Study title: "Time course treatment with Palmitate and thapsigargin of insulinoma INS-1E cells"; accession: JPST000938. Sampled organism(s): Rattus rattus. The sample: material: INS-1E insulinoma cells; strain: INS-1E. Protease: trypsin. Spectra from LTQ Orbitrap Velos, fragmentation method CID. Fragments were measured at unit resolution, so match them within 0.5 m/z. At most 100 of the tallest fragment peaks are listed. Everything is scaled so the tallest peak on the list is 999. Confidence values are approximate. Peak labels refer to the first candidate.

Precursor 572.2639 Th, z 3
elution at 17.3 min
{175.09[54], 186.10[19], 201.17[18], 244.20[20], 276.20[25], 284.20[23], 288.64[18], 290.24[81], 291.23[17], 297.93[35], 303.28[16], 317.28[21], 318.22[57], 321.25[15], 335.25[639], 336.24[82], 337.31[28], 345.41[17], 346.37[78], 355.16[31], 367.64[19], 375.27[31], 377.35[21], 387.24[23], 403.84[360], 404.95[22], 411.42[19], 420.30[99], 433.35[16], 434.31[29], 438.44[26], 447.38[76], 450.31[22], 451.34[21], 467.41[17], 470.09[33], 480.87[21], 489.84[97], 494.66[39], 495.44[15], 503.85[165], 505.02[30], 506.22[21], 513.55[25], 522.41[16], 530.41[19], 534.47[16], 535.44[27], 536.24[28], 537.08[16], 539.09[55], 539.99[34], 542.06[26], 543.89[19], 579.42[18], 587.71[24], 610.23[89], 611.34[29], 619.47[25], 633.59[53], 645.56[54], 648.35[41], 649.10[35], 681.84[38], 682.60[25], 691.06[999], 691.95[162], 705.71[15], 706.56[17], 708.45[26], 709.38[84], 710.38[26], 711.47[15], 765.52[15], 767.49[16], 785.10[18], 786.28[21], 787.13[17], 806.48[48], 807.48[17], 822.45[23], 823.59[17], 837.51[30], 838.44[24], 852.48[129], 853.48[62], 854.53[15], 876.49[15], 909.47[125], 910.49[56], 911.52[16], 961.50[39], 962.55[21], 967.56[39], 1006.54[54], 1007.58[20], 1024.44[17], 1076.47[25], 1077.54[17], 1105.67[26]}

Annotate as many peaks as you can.
y1 at 175.09; y2 at 335.25; y3 at 450.31; y4 at 610.23; y5 at 709.38; y5++ at 355.16; y6 at 822.45; y7 at 909.47; y10++ at 648.35; b1 at 420.30; b4 at 806.48; b4++ at 403.84; b6 at 1006.54; b7 at 1105.67; b9++ at 691.06; y2-NH3 at 318.22; b6++ or y8-H2O++ at 503.85; y4 iso1 at 611.34; y5 iso1 at 710.38; b4 iso1 at 807.48; y7 iso1 at 910.49; b6 iso1 at 1007.58

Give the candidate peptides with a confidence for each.
(itraq8)-DRDDSLVC(cam)DC(cam)R (99%)